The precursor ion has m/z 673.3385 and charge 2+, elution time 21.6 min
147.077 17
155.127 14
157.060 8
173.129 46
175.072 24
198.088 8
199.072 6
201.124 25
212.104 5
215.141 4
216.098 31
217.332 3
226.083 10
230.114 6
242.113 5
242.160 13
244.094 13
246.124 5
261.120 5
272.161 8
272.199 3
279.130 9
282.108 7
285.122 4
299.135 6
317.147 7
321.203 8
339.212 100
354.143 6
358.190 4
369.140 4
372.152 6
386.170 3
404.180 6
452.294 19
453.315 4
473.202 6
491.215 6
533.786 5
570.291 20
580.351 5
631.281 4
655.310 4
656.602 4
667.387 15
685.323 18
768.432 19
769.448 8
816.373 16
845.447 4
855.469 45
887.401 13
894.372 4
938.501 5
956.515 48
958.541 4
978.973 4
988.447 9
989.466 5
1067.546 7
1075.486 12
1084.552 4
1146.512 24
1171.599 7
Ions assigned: 339.212: y3+, 956.515: y9+, 855.469: y8+, 216.098: int SQ, 175.072: b2+, 768.432: y7+, 452.294: y4+, 147.077: a2+, 667.387: y6+, 155.127: y1+, 242.160: y2+, 244.094: b3-H2O+, 157.060: b2-H2O+, 321.203: y3-H2O+, 198.088: int SQ-H2O, 1067.546: y10-NH3+, 317.147: int SQT, 1171.599: y11+, 404.180: int SSQT, 491.215: b5+, 299.135: int SQT-H2O, 230.114: int QT, 473.202: b5-H2O+, 372.152: b4-H2O+, 580.351: y5+, 533.786: y10-H2O++, 938.501: y9-H2O+, 989.466: b10-H2O+, 212.104: int QT-H2O, 894.372: b9+
Call: SSSQTSTSQLPSK[Label:13C(6)15N(2)] [high, 99%]
Modified residues: a heavy SILAC label on K13 | Monoisotopic mass: 1344.6612 Da | Matched intensity: 60%

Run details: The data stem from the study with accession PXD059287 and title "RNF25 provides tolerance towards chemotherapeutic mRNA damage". Material from Homo sapiens was analysed. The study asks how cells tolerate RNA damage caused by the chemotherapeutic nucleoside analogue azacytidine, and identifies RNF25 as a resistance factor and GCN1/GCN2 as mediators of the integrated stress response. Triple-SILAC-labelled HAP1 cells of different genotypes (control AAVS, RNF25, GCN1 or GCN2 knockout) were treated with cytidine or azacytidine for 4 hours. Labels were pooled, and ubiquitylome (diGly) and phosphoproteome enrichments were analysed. Conditions of this sample: strain: HAP1; material: cells; dose: 5 µM; time: 4 hours; extract: diGly (ubiquitin remnant) peptide enrichment. The digest was prepared with trypsin. Instrument: Q Exactive Plus (fragmentation by HCD).